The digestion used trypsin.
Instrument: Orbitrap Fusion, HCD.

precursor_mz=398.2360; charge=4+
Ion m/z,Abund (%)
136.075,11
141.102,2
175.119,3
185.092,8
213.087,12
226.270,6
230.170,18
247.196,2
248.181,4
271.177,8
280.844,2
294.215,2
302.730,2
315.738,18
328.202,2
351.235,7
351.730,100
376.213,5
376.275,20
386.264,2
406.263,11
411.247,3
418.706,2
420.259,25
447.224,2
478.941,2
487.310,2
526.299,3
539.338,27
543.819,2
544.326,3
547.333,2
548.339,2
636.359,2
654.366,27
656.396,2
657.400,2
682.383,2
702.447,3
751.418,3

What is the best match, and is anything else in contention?
  (+229.16)-K(+229.16)DHPDYK(+229.16) (very high)

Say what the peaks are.
136.08 = imm. Y | 185.09 = int. PD-CO | 213.09 = int. PD | 230.17 = intact tag | 294.22 = b1++ | 351.73 = b2++ | 376.21 = y4++ | 376.28 = y1+ | 420.26 = b3++ | 526.30 = b5++ | 539.34 = y2+ | 636.36 = y3-H2O+ | 654.37 = y3+ | 702.45 = b2+ | 751.42 = y4+

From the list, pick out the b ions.
b1, b2, b3 and b5.

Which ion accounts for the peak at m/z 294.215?
m/z 294.215 is identified as b1++, representing the first residue (K), charge 2+.

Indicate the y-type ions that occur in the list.
y1, y2, y3 and y4.

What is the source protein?
Transcription factor SOX-10 (SOX10, P56693), residues 166 to 172; number of other genes with the same peptide: 2.